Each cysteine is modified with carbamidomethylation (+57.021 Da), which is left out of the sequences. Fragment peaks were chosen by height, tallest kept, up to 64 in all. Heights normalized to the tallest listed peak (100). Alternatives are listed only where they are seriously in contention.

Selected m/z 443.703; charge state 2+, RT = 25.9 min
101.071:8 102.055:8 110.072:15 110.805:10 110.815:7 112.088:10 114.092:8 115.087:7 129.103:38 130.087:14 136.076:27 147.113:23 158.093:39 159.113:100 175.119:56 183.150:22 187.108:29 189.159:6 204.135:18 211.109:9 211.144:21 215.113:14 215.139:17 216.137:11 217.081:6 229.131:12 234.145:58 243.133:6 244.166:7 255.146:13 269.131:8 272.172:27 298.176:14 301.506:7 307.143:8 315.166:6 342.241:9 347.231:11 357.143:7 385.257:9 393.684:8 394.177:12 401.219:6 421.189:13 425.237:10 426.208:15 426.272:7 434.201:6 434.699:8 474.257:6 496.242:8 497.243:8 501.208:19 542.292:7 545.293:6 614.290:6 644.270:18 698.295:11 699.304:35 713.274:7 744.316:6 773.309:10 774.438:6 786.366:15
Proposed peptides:
1. IESYSCK, probability 0.90
Modified residues: only the fixed ones; Matched intensity: 19%; Bonds covered: 5 of 6; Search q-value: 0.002; Precursor neutral mass: 885.391 Da; Stretches of unproven order: S3-Y4
Fragment ions: 147.11 is y1 | 307.14 is y2 | 394.18 is y3 | 644.27 is y5 | 773.31 is y6 | 243.13 is b2 | 129.10 is y1-18 | 130.09 is y1-17 | 215.14 is a2 | 434.70 is precursor-18^2 | 102.06 is Imm-E | 136.08 is Imm-Y

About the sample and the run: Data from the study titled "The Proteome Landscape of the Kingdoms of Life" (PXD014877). Sample conditions: organism: Gallus gallus; fraction: high-pH fraction 7. Digest: trypsin. For these measurements the instrument was Q Exactive and fragmentation was done by HCD.